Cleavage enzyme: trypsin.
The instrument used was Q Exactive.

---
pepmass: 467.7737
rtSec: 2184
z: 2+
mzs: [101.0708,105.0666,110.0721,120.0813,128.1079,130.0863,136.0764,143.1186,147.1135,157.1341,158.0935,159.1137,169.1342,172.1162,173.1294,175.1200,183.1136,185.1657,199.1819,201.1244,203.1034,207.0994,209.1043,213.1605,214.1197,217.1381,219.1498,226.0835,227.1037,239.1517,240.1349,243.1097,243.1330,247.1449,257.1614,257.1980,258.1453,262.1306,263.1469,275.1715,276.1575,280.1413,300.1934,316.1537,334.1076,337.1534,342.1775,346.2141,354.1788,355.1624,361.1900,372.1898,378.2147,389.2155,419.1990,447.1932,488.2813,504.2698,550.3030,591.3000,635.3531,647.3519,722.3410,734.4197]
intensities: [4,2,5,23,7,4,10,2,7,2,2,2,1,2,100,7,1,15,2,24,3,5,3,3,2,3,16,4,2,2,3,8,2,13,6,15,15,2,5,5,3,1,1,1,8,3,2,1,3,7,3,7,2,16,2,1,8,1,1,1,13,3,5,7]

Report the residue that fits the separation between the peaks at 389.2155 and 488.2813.
Peak-to-peak difference 99.0658; matches valine (V), residue mass 99.0684.

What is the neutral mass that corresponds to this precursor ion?
First m/z − 1.00728, then × 2: 933.533 Da.

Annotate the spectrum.
173.13 a2 | 201.12 b2 | 120.08 F immonium | 389.22 y3 | 219.15 internal-VF-CO | 258.15 y2-NH3 | 185.17 internal-IV-CO | 247.14 internal-VF | 635.35 y5 | 488.28 y4 | 243.11 internal-NQ | 372.19 y3-NH3 | 147.11 y1 | 734.42 y6 | 257.16 y2-H2O | 275.17 y2 | 101.07 Q immonium | 130.09 y1-NH3 | 213.16 internal-IV | 361.19 internal-FVN | 214.12 internal-VN | 342.18 internal-VNQ | 346.21 internal-VFV | 300.19 b3 | 183.11 b2-H2O

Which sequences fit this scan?
SIVFVNQK
Assignment confidence: secure, 99%
Other candidates: nothing close

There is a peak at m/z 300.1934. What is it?
For m/z 300.1934, the assignment is b3: the first 3 residues (SIV), charge 1+.